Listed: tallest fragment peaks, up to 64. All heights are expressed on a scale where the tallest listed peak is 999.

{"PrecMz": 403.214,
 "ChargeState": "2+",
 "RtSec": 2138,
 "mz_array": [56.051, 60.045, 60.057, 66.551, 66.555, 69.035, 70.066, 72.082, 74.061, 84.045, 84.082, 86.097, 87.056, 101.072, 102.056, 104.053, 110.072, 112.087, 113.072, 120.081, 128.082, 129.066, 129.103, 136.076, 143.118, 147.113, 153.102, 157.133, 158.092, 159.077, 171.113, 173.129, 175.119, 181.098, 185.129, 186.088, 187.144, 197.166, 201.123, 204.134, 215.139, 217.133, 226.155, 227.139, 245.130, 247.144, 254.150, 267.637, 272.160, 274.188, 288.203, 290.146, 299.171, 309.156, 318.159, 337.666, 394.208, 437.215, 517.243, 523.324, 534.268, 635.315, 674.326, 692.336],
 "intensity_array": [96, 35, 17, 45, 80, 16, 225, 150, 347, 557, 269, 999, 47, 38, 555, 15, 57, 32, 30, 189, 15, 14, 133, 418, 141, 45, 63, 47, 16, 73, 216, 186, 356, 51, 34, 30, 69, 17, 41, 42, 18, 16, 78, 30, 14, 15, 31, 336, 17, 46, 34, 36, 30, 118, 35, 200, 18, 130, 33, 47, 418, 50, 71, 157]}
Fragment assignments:
175.119,y1 +R
290.146,y2 +D
437.215,y3 +F
534.268,y4 +P
267.637,y4++
635.315,y5 +T
318.159,y5++
692.336,y6 +G
171.113,b2 +LG
272.160,b3 +T
158.092,y1-NH3
517.243,y4-NH3
309.156,y5-H2O++
674.326,y6-H2O
337.666,y6-H2O++
153.102,b2-H2O
254.150,b3-H2O
143.118,a2
394.208,p-H2O++
159.077,internal GT
217.133,internal PF-CO
245.130,internal PF
70.066,P immonium
74.061,T immonium
86.097,L/I immonium
112.087,R-NH3 immonium
120.081,F immonium
Peptide: LGTPFDR
Estimated probability: 99%
Elemental formula: C36H56N10O11; Calculated mass: 804.4130 Da; Intensity explained: 56%; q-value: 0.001; Measured neutral mass: 804.413 Da; Order taken from the database: none

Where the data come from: The specimen is from Paracoccus denitrificans PD1222. Conditions of this sample: strain: PD1222; material: cells; time: mid-exponential phase; extract: SDS lysate, tryptic peptides (SP3). The peptides come from proteins digested with trypsin. Measurements were performed with Q Exactive as the instrument.